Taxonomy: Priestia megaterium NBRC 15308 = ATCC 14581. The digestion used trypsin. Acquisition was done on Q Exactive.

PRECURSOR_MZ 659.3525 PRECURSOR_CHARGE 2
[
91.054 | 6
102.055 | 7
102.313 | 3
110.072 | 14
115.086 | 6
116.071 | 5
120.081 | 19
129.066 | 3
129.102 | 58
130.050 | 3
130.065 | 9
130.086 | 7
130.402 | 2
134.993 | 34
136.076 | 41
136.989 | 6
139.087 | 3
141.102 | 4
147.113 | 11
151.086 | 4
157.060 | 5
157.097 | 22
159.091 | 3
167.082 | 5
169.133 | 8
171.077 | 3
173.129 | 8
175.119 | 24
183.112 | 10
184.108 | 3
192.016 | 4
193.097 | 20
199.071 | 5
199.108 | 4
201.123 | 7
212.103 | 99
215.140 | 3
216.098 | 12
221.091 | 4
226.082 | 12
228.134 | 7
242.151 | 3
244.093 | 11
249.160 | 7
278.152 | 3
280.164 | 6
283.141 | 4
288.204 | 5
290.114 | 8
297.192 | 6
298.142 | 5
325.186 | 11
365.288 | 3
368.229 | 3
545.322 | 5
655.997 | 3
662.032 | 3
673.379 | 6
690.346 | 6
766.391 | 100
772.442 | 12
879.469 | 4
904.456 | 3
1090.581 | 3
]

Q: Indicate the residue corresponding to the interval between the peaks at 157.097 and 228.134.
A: The match is alanine (A): gap 71.037, residue mass 71.037.

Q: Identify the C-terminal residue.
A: R = arginine.

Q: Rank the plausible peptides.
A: GVAPNIPVTMYR - secure

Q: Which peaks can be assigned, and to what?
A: y1 175.119, y6 766.391, y7 879.469, y9 1090.581, b2 157.097, b3 228.134, b4 325.186, b2-H2O 139.087, a2 129.102, a4 297.192, int. APN 283.141, imm Y 136.076